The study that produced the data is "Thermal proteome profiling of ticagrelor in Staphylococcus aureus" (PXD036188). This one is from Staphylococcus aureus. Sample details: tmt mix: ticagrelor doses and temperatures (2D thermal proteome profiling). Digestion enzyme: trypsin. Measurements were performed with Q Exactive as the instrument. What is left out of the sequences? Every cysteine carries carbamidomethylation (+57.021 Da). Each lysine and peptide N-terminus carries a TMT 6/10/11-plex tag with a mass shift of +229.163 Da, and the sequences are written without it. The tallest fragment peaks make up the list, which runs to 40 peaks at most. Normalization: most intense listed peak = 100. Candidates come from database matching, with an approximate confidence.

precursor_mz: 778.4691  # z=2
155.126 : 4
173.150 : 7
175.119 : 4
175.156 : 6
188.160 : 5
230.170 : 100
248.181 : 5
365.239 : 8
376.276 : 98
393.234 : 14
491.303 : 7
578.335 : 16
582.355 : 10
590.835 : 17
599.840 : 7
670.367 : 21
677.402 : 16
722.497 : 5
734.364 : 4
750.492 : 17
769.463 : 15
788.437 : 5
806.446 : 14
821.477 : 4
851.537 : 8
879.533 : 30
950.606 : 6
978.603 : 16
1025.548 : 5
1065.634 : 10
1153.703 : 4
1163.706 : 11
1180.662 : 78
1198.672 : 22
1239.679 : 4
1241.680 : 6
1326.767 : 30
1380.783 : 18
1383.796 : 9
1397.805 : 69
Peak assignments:
m/z 376.276: y_1
m/z 491.303: y_2
m/z 578.335: y_3
m/z 677.402: y_4
m/z 806.446: y_5
m/z 1163.706: y_6
m/z 582.355: y_6^2+
m/z 393.234: b_1
m/z 750.492: b_2
m/z 879.533: b_3
m/z 978.603: b_4
m/z 1065.634: b_5
m/z 1180.662: b_6
m/z 590.835: b_6^2+
m/z 788.437: y_5-H2O
m/z 365.239: a_1
m/z 722.497: a_2
m/z 851.537: a_3
m/z 950.606: a_4
m/z 769.463: precursor-H2O^2+
m/z 230.170: whole tag
First choice: YKEVSDK, 99%
Mods: only the fixed ones
Mass error: +0.7 ppm
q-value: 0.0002
Neutral mass: 1554.924 Da
Order not shown by the fragments: none